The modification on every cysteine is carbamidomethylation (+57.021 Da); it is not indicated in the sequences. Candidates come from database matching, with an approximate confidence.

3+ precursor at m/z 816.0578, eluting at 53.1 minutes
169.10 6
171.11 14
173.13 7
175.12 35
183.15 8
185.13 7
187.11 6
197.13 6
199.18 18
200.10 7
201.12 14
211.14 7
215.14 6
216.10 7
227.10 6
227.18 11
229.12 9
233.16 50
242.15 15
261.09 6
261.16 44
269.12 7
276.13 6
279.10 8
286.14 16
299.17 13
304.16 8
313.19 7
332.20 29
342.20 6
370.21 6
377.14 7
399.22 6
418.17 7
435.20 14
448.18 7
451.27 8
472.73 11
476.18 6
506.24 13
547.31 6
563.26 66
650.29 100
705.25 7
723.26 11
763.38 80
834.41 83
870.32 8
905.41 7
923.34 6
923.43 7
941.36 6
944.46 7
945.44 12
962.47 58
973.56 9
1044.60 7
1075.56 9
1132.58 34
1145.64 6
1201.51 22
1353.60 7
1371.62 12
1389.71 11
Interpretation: FIAFGGDGGTYDIGLQALSGAMER 0.99
Formula: C108H164N28O35S | Theoretical neutral mass: 2445.1635 Da | Precursor mass error: -4.9 ppm | Backbone bonds with an ion: 15 of 23 | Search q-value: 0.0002 | Protein match: Thiamine pyrophosphate TPP-binding domain-containing protein (Cthe_2393, A3DI16) | Residues whose order the peaks leave open: F1-I2, F4-T10, Y11-D12
What each peak is: y1 +R = 175.12, y2 +E = 304.16, y3 +M = 435.20, y4 +A = 506.24, y5 +G = 563.26, y6 +S = 650.29, y7 +L = 763.38, y8 +A = 834.41, y9 +Q = 962.47, y10 +L = 1075.56, y11 +G = 1132.58, b2 +FI = 261.16, b3 +A = 332.20, b10 = 923.43, b12 +YD = 1201.51, b14 +IG = 1371.62, y3-NH3 = 418.17, y9-H2O = 944.46, y9-NH3 = 945.44, y9-H2O++ = 472.73, b10-H2O = 905.41, b14-H2O = 1353.60, a2 = 233.16, IG internal = 171.11, LS-CO internal = 173.13, IA internal = 185.13, QA internal = 200.10, LS internal = 201.12, GGT internal = 216.10, DI internal = 229.12, LQ internal = 242.15, ME internal = 261.09, AFG internal = 276.13, YD internal = 279.10, DIG internal = 286.14, GLQ internal = 299.17, LQA internal = 313.19, GLQA internal = 370.21, FGGD internal = 377.14, DIGL internal = 399.22

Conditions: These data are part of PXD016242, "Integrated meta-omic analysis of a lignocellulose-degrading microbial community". Sample conditions: organism: SEM1b microbial consortium (Ruminiclostridium thermocellum, Coprothermobacter proteolyticus, Methanothermobacter thermautotrophicus and others); material: cells from culture; medium: spruce cellulose medium; time: 18 h. Digestion of the proteins employed trypsin. Instrument: Q Exactive; fragmentation: HCD.